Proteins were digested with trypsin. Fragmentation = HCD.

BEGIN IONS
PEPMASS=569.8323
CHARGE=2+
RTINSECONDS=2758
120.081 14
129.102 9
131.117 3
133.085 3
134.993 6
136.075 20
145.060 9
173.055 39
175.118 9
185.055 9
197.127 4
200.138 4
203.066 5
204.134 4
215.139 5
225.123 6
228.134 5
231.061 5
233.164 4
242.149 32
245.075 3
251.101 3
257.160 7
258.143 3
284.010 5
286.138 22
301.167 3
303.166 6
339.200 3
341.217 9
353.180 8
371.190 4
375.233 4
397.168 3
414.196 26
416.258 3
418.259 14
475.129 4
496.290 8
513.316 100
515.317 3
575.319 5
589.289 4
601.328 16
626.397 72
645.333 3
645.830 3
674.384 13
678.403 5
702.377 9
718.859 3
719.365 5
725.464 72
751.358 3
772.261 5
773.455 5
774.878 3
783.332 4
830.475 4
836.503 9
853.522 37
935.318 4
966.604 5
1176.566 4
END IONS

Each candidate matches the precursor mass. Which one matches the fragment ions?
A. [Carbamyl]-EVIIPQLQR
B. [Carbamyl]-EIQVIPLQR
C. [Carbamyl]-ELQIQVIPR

Candidate B.

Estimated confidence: 99%
Fragment matches:
145.06 → a1
173.06 → b1
175.12 → y1
200.14 → internal QV-28
228.13 → internal QV
242.15 → internal IQ
257.16 → y4^2
258.14 → a2
286.14 → b2
339.20 → internal PLQ
341.22 → internal IQV
397.17 → b3-17
414.20 → b3
416.26 → y3
496.29 → y4-17
513.32 → y4
626.40 → y5
725.46 → y6
853.52 → y7
966.60 → y8